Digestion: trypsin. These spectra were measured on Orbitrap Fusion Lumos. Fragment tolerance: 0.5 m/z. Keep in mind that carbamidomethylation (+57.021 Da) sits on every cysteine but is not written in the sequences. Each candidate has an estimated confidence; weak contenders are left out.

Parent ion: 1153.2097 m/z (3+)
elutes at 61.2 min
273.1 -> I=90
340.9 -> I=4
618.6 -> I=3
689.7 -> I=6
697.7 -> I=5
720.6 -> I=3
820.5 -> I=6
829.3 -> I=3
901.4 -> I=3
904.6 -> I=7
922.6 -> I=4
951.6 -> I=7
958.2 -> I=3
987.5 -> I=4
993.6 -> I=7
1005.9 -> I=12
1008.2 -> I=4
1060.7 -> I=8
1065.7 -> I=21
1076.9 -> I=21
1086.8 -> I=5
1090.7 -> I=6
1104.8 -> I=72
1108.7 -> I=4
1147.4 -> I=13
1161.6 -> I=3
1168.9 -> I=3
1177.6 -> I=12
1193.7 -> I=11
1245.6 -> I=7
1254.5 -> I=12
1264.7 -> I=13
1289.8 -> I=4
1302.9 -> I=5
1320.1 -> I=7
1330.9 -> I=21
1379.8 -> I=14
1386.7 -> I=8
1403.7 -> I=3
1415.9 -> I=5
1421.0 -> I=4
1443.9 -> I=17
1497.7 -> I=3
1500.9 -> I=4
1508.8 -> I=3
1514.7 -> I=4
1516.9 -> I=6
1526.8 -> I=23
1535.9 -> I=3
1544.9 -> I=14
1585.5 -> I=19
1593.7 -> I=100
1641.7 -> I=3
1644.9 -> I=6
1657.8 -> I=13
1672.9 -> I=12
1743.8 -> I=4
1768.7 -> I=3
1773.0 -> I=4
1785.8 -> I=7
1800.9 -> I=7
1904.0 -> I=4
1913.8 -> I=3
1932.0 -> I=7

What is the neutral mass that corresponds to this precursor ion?
The expression (m/z − 1.00728) × 3 evaluates to 3456.607 Da.

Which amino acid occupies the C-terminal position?
It is arginine (R).

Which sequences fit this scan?
GSQQYRALTVPELTQQMFDAKNMMAACDPR
Conf.: 0.99

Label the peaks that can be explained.
273.1 is b_3 | 618.6 is y_5 | 689.7 is y_6 | 720.6 is b_6 | 820.5 is y_7 | 901.4 is b_16²⁺ | 904.6 is b_8 | 951.6 is y_8 | 1005.9 is b_9 | 1008.2 is y_17²⁺ | 1065.7 is y_9 | 1076.9 is a_10 | 1086.8 is b_10-H2O | 1104.8 is b_10 | 1147.4 is precursor-H2O³⁺ | 1177.6 is y_20²⁺ | 1193.7 is y_10 | 1254.5 is b_22²⁺ | 1264.7 is y_11 | 1302.9 is a_12 | 1320.1 is b_23²⁺ | 1330.9 is b_12 | 1379.8 is y_12 | 1415.9 is a_13 | 1421.0 is b_25²⁺ | 1443.9 is b_13 | 1508.8 is y_13-H2O | 1526.8 is y_13 | 1544.9 is b_14 | 1593.7 is y_27²⁺ | 1657.8 is y_14 or y_28²⁺ | 1672.9 is b_15 | 1785.8 is y_15 | 1800.9 is b_16 | 1913.8 is y_16 | 1932.0 is b_17

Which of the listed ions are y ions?
y5, y6, y7, y8, y9, y10, y11, y12, y13, y15, y16, y17, y20 and y27.

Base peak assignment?
The ion y_27²⁺ accounts for m/z 1593.7: the last 27 residues (QYRALTVPELTQQMFDAKNMMAACDPR), charge 2+.

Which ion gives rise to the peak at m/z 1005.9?
The signal at m/z 1005.9 is annotated b_9: the first 9 residues (GSQQYRALT), charge 1+.

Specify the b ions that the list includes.
b3, b6, b8, b9, b10, b12, b13, b14, b15, b16, b17, b22, b23 and b25.